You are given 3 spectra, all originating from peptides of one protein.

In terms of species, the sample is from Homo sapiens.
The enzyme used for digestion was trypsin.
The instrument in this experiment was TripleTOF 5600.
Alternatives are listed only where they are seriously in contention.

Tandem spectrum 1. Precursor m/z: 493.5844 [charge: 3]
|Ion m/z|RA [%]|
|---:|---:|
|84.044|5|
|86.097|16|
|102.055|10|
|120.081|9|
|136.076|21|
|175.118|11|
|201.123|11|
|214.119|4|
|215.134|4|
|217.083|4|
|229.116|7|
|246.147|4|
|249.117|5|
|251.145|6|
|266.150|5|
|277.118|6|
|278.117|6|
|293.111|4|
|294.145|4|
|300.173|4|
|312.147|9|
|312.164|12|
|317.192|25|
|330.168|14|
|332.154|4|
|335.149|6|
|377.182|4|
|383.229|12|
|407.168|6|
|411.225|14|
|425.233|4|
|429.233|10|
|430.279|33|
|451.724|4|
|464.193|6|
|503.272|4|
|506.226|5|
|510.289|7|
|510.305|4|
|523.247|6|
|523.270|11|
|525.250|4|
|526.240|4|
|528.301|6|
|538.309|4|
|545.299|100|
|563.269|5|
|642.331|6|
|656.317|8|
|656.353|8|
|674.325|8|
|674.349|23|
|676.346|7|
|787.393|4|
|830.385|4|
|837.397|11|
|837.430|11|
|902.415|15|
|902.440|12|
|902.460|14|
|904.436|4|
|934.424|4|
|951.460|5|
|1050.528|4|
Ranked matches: {"ESLVVNYEDLAAR": 0.99}
Peak assignments:
* 84.044 = imm(E-H2O)
* 86.097 = imm(L/I)
* 102.055 = a1
* 136.076 = imm(Y)
* 175.118 = y1
* 201.123 = SL internal
* 214.119 = VN internal
* 217.083 = b2
* 293.111 = YE internal
* 317.192 = y3
* 330.168 = b3
* 377.182 = VNY internal
* 411.225 = b4-H2O
* 429.233 = b4
* 430.279 = y4
* 506.226 = VNYE internal
* 510.289 = b5-H2O
* 528.301 = b5
* 545.299 = y5
* 674.349 = y6
* 787.393 = b7-H2O
* 837.397 = y7
* 934.424 = y8-NH3
* 951.460 = y8
* 1050.528 = y9

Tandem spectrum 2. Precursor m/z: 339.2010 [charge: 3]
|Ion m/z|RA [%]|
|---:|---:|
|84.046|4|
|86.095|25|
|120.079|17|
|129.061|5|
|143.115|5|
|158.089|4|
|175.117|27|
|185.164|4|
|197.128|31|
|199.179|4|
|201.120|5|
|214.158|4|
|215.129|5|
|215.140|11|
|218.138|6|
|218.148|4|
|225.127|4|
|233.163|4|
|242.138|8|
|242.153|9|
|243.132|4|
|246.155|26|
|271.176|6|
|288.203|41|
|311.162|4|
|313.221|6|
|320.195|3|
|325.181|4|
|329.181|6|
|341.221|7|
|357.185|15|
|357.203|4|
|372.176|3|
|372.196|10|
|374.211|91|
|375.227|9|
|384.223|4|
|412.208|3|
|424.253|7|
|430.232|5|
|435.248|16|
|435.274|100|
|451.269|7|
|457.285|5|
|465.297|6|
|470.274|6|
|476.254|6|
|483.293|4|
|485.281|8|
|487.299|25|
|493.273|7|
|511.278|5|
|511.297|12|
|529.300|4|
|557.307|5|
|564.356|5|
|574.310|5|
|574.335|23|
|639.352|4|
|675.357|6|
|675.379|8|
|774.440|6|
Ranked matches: {"AGIVTSLQAR": 0.99}
Peak assignments:
* 86.095 = imm(L/I)
* 175.117 = y1
* 214.158 = a3
* 242.153 = b3
* 246.155 = y2
* 313.221 = a4
* 329.181 = SLQ internal
* 341.221 = b4
* 357.185 = y3-NH3
* 374.211 = y3
* 424.253 = b5-H2O
* 430.232 = TSLQ internal
* 470.274 = y4-NH3
* 487.299 = y4
* 511.297 = b6-H2O
* 529.300 = b6
* 557.307 = y5-NH3
* 574.335 = y5
* 675.379 = y6
* 774.440 = y7

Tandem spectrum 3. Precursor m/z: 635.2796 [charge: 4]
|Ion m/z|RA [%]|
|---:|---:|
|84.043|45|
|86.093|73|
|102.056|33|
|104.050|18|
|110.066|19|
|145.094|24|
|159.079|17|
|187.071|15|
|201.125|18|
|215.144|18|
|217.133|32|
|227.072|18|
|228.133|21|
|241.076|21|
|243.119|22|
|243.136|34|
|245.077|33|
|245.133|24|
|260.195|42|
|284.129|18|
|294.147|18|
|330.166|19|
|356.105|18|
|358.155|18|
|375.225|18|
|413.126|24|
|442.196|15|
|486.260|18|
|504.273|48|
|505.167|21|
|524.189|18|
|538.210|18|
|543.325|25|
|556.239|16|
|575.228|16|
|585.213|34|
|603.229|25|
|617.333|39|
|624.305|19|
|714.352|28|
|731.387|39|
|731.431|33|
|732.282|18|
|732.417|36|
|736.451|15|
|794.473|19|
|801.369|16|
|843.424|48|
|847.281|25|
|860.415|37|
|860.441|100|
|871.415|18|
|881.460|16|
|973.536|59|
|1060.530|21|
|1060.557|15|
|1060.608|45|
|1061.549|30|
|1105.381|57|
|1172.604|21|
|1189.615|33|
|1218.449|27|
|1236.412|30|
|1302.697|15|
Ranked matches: {"ATEDGEEDEEMIESIENLEDLK": 0.99}
Peak assignments:
* 102.056 = imm(E)
* 104.050 = imm(M)
* 260.195 = y2
* 284.129 = b3-H2O
* 330.166 = IES internal
* 375.225 = y3
* 486.260 = y4-H2O
* 504.273 = y4
* 585.213 = b6-H2O
* 603.229 = b6
* 731.387 = y6
* 732.282 = b7
* 843.424 = y7-NH3
* 847.281 = b8
* 860.441 = y7
* 973.536 = y8
* 1060.557 = y9
* 1105.381 = b10
* 1189.615 = y10
* 1236.412 = b11
* 1302.697 = y11

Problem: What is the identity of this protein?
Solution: DNA replication licensing factor MCM2 (MCM2, P49736).

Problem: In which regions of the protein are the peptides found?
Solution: ATEDGEEDEEMIESIENLEDLK (157-178), ESLVVNYEDLAAR (228-240), AGIVTSLQAR (614-623).

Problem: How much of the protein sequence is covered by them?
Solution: 45 of 904 residues (5%).